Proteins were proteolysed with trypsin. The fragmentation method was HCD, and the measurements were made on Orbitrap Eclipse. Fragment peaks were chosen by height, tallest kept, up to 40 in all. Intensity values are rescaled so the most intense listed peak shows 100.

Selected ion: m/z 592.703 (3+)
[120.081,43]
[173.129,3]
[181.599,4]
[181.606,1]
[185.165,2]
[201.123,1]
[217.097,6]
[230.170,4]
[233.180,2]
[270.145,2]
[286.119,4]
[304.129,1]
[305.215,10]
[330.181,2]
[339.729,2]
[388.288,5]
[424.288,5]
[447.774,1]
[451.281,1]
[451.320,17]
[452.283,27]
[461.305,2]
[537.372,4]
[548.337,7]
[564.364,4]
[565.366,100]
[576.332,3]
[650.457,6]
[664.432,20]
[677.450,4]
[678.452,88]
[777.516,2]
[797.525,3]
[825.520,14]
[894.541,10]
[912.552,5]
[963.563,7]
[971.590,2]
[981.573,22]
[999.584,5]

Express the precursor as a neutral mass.
Multiplying (m/z − 1.00728) by 3 gives a neutral mass of 1775.087 Da.

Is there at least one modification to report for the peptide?
Yes. Reportable: a TMTpro tag on the N-terminus and a TMTpro tag on K10.

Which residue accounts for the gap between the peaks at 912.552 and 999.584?
The gap comes to 87.032. The residue that fits is serine (S), residue mass 87.032.

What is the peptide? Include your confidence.
[+304.2071]-FLLFSSLVNK[+304.2071] [almost certain, 99%]

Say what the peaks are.
451.32 -> y1, 664.43 -> y3, 777.52 -> y4, 452.28 -> b1, 565.37 -> b2, 678.45 -> b3, 825.52 -> b4, 912.55 -> b5, 999.58 -> b6, 548.34 -> y2-NH3, 894.54 -> b5-H2O, 981.57 -> b6-H2O, 424.29 -> a1, 537.37 -> a2, 650.46 -> a3, 797.53 -> a4, 971.59 -> a6, 173.13 -> int(SL-CO), 201.12 -> int(SL), 120.08 -> imm(F), 305.22 -> intact tag

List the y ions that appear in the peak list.
y1, y3 and y4.